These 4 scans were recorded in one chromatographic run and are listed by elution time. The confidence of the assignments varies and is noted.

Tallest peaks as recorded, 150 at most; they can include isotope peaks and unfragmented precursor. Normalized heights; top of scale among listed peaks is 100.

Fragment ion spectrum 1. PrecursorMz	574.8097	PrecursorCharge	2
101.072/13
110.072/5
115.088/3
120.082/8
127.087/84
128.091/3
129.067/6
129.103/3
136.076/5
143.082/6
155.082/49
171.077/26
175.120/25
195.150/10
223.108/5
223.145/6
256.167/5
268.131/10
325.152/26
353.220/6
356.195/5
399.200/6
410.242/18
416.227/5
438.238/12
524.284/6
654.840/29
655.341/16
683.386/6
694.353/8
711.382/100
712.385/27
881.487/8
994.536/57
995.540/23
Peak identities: 711.382 = y7; 127.087 = a2; 994.536 = y10; 155.082 = b2; 712.385 = y7 isotope; 325.152 = b4; 171.077 = int(P(ox)G); 175.120 = y1; 995.540 = y10 isotope; 410.242 = a5; 438.238 = b5; 268.131 = b3; 694.353 = y7-NH3; 881.487 = y9; 524.284 = y5-NH3; 143.082 = int(P(ox)G-CO); 356.195 = y7++; 128.091 = a2 isotope
Call: GPP(ox)GIP(ox)GPP(ox)GVR
Reliability: less likely

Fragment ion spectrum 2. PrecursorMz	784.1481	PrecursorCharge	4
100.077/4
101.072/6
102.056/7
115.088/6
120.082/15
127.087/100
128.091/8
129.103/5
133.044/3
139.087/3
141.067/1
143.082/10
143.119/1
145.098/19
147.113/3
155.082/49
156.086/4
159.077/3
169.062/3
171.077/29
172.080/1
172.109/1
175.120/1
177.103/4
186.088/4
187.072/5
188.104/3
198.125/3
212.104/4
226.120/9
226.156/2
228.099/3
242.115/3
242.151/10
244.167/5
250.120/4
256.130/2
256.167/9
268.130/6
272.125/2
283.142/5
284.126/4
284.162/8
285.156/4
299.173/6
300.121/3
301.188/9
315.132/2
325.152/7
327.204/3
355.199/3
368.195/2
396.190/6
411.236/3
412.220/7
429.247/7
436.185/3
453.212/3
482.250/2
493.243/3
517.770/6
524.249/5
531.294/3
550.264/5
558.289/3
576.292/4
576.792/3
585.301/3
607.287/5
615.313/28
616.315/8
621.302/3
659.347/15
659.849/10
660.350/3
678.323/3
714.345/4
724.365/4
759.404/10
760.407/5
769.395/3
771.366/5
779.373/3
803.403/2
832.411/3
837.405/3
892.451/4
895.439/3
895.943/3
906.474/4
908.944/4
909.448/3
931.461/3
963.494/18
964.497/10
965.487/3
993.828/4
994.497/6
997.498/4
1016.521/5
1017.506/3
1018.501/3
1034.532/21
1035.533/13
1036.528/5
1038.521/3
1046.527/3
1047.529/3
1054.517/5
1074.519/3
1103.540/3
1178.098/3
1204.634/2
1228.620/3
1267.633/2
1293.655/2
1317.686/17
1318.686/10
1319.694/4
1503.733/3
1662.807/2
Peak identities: no assignments
Call: no peptide assigned

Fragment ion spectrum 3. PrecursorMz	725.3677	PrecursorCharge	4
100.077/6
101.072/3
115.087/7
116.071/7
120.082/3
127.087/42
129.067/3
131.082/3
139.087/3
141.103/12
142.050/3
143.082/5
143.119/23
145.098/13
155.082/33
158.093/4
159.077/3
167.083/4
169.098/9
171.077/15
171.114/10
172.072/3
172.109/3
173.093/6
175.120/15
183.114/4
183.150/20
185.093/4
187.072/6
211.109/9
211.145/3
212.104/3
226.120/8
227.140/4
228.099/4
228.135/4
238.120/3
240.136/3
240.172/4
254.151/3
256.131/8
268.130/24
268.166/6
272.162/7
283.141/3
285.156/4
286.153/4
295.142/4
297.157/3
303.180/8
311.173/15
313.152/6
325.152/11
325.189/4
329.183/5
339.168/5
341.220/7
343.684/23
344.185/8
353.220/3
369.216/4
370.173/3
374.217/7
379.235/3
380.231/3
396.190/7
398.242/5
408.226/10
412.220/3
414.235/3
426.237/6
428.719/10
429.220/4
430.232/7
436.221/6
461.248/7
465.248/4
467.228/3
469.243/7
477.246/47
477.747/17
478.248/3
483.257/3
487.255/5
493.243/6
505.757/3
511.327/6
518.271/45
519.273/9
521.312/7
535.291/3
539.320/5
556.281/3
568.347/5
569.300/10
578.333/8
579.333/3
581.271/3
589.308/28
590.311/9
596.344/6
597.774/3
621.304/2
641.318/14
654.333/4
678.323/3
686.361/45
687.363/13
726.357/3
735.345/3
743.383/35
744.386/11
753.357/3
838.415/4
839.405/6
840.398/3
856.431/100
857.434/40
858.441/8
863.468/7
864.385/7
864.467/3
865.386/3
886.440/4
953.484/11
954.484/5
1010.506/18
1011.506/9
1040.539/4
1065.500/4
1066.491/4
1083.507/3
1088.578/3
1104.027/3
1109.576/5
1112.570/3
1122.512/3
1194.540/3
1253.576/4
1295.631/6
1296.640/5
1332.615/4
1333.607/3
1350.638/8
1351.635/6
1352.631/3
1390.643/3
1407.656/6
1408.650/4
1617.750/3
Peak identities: 856.431 = y10; 477.246 = y11++; 518.271 = y6; 686.361 = y8; 127.087 = int(GP-CO); 857.434 = y10 isotope; 743.383 = y9; 155.082 = int(GP); 589.308 = y7; 268.130 = int(GPP(ox)); 343.684 = y8++; 143.119 = a2; 183.150 = int(PI-CO); 1010.506 = y12; 477.747 = y11++ isotope; 171.077 = int(P(ox)G); 311.173 = b4-H2O; 175.120 = y1; 687.363 = y8 isotope; 141.103 = int(PA-CO); 953.484 = y11; 325.152 = int(GPP(ox)G); 744.386 = y9 isotope; 408.226 = b5-H2O; 428.719 = y10++; 171.114 = b2; 169.098 = int(PA); 590.311 = y7 isotope; 1011.506 = y12 isotope; 519.273 = y6 isotope; 211.109 = int(PP(ox)); 344.185 = y8++ isotope; 578.333 = b7-H2O; 858.441 = y10 2nd isotope; 226.120 = int(GPA); 303.180 = y3; 256.131 = int(TGP); 461.248 = y5; 272.162 = b3; 374.217 = y4; 863.468 = b10; 396.190 = int(P(ox)GPAG); 521.312 = b6-H2O; 436.221 = int(PP(ox)GPA); 187.072 = int(GE); 596.344 = b7; 511.327 = a6; 493.243 = int(PP(ox)GPAG); 1295.631 = y15; 839.405 = y10-NH3; 313.152 = int(P(ox)AGA); 268.166 = int(GPI); 426.237 = b5; 143.082 = int(P(ox)G-CO); 954.484 = y11 isotope; 339.168 = int(P(ox)GPA); 539.320 = b6; 1296.640 = y15 isotope; 1109.576 = y13; 568.347 = a7; 398.242 = a5; 329.183 = b4; 369.216 = int(LTGP); 838.415 = y10-H2O; 158.093 = y1-NH3; 325.189 = int(GPIG); 886.440 = b20-H2O++; 185.093 = int(P(ox)A); 429.220 = y10++ isotope; 286.153 = y3-NH3; 183.114 = int(PP(ox)-CO); 101.072 = int(AG-CO); 478.248 = y11++ 2nd isotope; 254.151 = b3-H2O; 129.067 = int(AG); 131.082 = int(TG-CO); 238.120 = int(TGP-H2O); 505.757 = y12++; 283.141 = int(GPAG); 579.333 = b7-H2O isotope; 535.291 = int(PIGPP(ox)G); 864.467 = b10 isotope; 211.145 = int(PI); 159.077 = int(TG); 414.235 = int(KGEV); 172.072 = int(NG)
Call: GLTGPIGPP(ox)GP(ox)AGANGEKGEVGPP(ox)GPAGSAGAR
Reliability: about even
Other candidates: GLTGPIGP(ox)P(ox)GPAGANGEKGEVGPP(ox)GPAGSAGAR [less likely]
Same sequence; the site is what is uncertain.

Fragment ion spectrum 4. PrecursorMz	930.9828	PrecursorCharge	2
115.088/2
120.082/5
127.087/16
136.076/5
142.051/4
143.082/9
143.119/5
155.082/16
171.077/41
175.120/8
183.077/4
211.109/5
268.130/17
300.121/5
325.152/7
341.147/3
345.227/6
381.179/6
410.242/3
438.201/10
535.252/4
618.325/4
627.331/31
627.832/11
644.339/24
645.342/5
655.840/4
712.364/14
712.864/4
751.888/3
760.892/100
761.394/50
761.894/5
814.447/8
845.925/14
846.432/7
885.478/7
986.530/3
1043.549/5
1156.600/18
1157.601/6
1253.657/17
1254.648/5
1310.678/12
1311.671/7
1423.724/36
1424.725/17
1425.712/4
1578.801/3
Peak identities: 760.892 = y16++; 761.394 = y16++ isotope; 171.077 = int(P(ox)G); 1423.724 = y15; 627.331 = y13++; 644.339 = y6; 1156.600 = y12; 1253.657 = y13; 1424.725 = y15 isotope; 268.130 = int(P(ox)GP); 155.082 = int(GP); 127.087 = int(GP-CO); 845.925 = y18++; 712.364 = y15++; 1310.678 = y14; 627.832 = y13++ isotope; 438.201 = int(P(ox)GPP(ox)G); 143.082 = int(P(ox)G-CO); 175.120 = y1; 814.447 = y8; 325.152 = int(GPP(ox)G); 1311.671 = y14 isotope; 846.432 = y18++ isotope; 885.478 = y9; 345.227 = y3; 381.179 = int(P(ox)GPP(ox)); 1157.601 = y12 isotope; 761.894 = y16++ 2nd isotope; 143.119 = a2; 1043.549 = y11; 211.109 = int(PP(ox)); 300.121 = int(P(ox)GE); 645.342 = y6 isotope; 618.325 = y13-H2O++; 655.840 = y14++; 535.252 = int(P(ox)GPP(ox)GP); 712.864 = y15++ isotope; 751.888 = y16-H2O++; 986.530 = y10
Call: GIP(ox)GPP(ox)GPP(ox)GTAGLP(ox)GELGR
Reliability: more likely than not

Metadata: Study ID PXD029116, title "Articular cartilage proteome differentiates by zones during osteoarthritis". Source organism: Homo sapiens. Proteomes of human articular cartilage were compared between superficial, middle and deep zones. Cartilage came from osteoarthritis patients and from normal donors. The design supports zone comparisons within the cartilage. Recorded for this sample: material: articular cartilage; extract: deep zone. The digesting enzyme was trypsin. Tandem mass spectra were obtained on Q Exactive.